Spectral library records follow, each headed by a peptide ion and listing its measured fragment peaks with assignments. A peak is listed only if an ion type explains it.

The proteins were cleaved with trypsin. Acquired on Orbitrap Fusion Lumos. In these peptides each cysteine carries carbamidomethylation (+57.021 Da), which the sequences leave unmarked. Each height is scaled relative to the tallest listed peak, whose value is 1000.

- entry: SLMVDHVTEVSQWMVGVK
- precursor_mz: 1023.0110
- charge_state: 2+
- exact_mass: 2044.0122
idx,m/z,intensità,assegnazione
1,1512.723,149,b13
2,1363.717,173,y12 M+1
3,1362.703,154,y12
4,1326.627,367,b12
5,1309.613,238,b12-17
6,1263.638,962,y11
7,1198.573,219,b11
8,1180.565,265,b11-18
9,1162.580,243,y10
10,1111.541,771,b10
11,1033.544,140,y9
12,1012.474,584,b9
13,994.469,193,b9-18
14,934.483,383,y8
15,883.433,245,b8
16,782.385,739,b7
17,764.373,110,b7-18
18,719.394,316,y6
19,683.317,998,b6
20,655.321,633,a6
21,546.259,118,b5
22,533.312,425,y5
23,533.219,109,int SQWM
24,402.271,567,y4
25,352.160,423,int VDH
26,346.144,199,int MVD
27,332.163,399,b3
28,318.129,111,int WM
29,303.202,822,y3
30,253.092,305,int DH
31,246.181,157,y2
32,237.135,239,int HV
33,231.116,113,int MV
34,225.098,164,int DH-28
35,216.097,124,int SQ
36,209.139,160,int HV-28
37,203.121,165,int MV-28
38,201.123,668,b2
39,173.128,503,a2
40,159.091,1000,imm. W
41,147.113,638,y1
42,130.086,281,y1-17
43,129.102,356,y1-18
44,110.071,398,imm. H
45,104.053,330,imm. M
Confidence in the match: 99%

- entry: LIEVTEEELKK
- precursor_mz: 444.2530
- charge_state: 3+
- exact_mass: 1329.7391
idx,m/z,intensità,assegnazione
1,1086.570,267,y9-18
2,975.535,155,y8
3,876.467,1000,y7
4,858.462,60,y7-18
5,775.418,347,y6
6,646.376,374,y5
7,628.370,87,y5-18
8,517.334,154,y4
9,499.326,90,y4-18
10,438.737,85,y7^2+
11,388.292,177,y3
12,388.135,110,int EEE
13,379.208,81,y6-18^2+
14,370.124,50,int EEE-18
15,360.140,74,int TEE
16,356.217,64,b3
17,342.132,65,int TEE-18
18,275.208,212,y2
19,259.092,130,int EE
20,243.133,330,int IE
21,242.186,128,int LK
22,231.097,143,int TE
23,229.118,282,int EV
24,227.175,198,b2
25,225.124,94,int IE-18
26,215.138,365,int IE-28
27,211.107,105,int EV-18
28,203.102,92,int TE-28
29,201.123,742,int VT
30,199.180,953,a2
31,183.112,415,int VT-18
32,173.128,72,int VT-28
33,147.112,268,y1
34,130.086,136,y1-17
35,129.102,407,y1-18
36,102.055,159,imm. E
Confidence in the match: 99%

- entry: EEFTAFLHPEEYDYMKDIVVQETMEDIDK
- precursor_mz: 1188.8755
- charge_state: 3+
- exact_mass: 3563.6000
idx,m/z,intensità,assegnazione
1,2128.911,382,b17-17
2,1306.618,633,y11
3,1207.550,1000,y10
4,1109.497,190,y18-17^2+
5,1108.469,220,y9
6,980.419,353,y8
7,975.457,646,b8
8,851.378,767,y7
9,750.328,266,y6
10,725.308,260,b6
11,634.236,270,int PEEYD
12,619.295,234,y5
13,578.249,166,b5
14,560.240,283,b5-18
15,490.253,499,y4
16,489.197,256,b4-18
17,406.159,256,b3
18,376.117,154,int MED
19,375.220,218,y3
20,356.144,224,int PEE
21,320.161,180,int FTA
22,262.139,607,y2
23,259.092,784,b2
24,258.107,175,int QE
25,244.130,255,y2-18
26,241.081,251,b2-18
27,231.095,227,a2
28,229.118,211,int DI
29,228.134,201,int VQ
30,147.112,265,y1
31,136.076,443,imm. Y
32,130.086,135,y1-17
33,129.102,991,y1-18
34,120.080,370,imm. F
35,110.071,358,imm. H
36,104.052,178,imm. M
Confidence in the match: 99%